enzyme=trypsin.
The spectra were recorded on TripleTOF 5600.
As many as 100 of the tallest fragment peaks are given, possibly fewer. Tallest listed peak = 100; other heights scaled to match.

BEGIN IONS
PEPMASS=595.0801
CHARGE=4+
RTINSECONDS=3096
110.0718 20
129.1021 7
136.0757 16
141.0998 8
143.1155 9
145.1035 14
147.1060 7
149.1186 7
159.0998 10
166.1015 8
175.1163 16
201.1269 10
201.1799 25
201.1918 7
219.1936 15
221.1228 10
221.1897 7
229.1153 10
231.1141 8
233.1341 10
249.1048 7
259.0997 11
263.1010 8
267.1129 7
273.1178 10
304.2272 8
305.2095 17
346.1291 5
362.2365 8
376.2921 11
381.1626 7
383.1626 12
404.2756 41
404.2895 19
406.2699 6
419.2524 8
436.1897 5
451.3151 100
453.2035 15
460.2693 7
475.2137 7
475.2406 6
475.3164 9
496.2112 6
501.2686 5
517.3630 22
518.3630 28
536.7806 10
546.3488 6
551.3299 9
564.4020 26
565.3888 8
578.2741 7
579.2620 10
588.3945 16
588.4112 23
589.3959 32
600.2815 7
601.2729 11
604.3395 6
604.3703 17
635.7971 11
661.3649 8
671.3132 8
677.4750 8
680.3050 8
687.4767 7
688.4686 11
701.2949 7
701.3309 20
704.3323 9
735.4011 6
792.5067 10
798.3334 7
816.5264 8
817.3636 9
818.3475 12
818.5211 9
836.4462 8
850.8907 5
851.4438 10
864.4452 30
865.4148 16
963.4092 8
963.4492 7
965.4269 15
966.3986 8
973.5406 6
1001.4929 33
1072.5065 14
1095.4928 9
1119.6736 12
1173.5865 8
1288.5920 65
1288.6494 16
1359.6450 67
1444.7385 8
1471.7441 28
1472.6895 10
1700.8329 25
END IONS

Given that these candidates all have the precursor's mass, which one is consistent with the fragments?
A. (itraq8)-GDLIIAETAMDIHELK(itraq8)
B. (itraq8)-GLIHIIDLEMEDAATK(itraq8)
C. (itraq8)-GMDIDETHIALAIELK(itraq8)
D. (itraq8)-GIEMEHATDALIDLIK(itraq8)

Answer: D

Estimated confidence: 99%
Identified fragments:
H immonium 110.07
intact tag 305.21
b1 362.24
y1 451.32
b2 475.32
b7^2 536.78
y2 564.40
b3 604.37
b9-H2O^2 635.80
b10-H2O^2 671.31
y3 677.48
b4 735.40
y4 792.51
a5 836.45
b5 864.45
b6 1001.49
b8 1173.59
b9 1288.59
b10 1359.65
b13 1700.83